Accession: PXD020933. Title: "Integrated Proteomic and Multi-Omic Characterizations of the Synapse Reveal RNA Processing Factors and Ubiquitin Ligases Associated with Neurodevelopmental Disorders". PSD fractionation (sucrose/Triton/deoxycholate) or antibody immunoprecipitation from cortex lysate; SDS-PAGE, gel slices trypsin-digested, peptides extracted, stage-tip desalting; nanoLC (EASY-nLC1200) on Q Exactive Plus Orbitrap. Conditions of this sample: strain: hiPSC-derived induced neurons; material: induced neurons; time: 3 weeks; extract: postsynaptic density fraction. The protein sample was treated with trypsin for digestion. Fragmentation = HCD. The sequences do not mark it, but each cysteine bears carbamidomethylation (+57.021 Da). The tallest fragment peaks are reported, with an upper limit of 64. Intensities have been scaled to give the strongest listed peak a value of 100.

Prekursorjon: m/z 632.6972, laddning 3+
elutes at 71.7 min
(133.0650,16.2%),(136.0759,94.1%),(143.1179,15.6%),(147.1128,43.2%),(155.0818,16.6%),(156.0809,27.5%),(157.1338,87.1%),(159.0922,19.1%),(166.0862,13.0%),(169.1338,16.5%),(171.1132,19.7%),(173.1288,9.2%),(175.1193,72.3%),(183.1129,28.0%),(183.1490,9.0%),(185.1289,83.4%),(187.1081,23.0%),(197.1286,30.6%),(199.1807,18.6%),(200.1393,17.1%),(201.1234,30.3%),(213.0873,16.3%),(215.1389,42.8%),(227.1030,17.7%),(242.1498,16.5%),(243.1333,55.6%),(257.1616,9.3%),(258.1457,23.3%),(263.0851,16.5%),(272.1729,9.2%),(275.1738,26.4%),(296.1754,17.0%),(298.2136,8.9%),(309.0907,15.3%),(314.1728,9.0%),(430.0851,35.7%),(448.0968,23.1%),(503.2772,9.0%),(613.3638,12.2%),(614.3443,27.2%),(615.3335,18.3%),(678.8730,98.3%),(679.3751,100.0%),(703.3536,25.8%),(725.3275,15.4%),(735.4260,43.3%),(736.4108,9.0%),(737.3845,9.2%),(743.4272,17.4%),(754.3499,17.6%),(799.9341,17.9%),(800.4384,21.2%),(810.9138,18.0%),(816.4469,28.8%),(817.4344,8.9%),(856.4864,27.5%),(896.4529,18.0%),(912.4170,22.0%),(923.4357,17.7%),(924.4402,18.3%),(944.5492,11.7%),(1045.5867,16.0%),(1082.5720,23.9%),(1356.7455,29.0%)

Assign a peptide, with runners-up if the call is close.
LALELPDVTKEDLAIQK
Confidence: 99%

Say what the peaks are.
147.1128 = y(1) +K, 275.1738 = y(2) +Q, 816.4469 = y(7), 944.5492 = y(8) +K, 1045.5867 = y(9) +T, 1356.7455 = y(12) +PDV, 678.8730 = y(12)++, 735.4260 = y(13)++ +L, 799.9341 = y(14)++ +E, 856.4864 = y(15)++ +L, 185.1289 = b(2) +LA, 298.2136 = b(3) +L, 257.1616 = y(2)-H2O, 258.1457 = y(2)-NH3, 157.1338 = a(2), 314.1728 = int(ALE), 679.3751 = y(12)++ 13C, 800.4384 = y(14)++ 13C

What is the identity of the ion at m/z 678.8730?
It is y(12)++ at m/z 678.8730: the last 12 residues (PDVTKEDLAIQK), charge 2+.

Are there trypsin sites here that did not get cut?
1 in total, after K10.

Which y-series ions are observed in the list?
y1, y2, y7, y8, y9, y12, y13, y14 and y15.

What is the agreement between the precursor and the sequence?
Referenced to the computed m/z of 632.6945, the error is +4.3 ppm.